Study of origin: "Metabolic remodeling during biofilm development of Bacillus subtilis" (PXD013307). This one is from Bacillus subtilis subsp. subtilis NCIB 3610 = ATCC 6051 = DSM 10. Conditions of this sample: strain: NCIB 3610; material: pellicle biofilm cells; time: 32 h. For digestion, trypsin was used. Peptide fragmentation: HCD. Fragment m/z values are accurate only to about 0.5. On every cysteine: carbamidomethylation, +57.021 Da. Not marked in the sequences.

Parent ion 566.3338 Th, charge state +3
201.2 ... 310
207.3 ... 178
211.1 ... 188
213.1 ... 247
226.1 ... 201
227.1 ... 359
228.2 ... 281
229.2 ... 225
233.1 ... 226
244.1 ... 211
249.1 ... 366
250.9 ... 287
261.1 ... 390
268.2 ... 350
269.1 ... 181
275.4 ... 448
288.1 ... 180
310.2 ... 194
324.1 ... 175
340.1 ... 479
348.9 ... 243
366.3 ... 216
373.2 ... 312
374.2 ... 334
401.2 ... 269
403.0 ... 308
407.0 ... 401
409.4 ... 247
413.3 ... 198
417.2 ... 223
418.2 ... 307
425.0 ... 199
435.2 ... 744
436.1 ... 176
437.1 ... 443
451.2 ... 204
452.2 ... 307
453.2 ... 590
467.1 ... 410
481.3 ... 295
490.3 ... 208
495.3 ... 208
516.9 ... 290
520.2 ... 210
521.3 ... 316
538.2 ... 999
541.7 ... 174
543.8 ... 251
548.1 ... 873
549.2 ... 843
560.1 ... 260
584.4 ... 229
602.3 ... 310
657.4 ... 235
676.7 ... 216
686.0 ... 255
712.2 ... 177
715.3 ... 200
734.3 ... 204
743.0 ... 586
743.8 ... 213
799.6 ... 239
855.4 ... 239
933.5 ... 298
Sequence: VINLDKADILDILNK - very high
Cleavages seen: 8 of 14
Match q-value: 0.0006
Explained peaks:
y(2): 261.1
y(3): 374.2
y(5): 602.3
y(6): 715.3
y(12)++: 686.0
y(13)++: 743.0
y(14)++: 799.6
b(2): 213.1
b(8)++: 435.2
b(10)++: 548.1
b(3)-NH3: 310.2
y(2)-NH3 or y(4)++: 244.1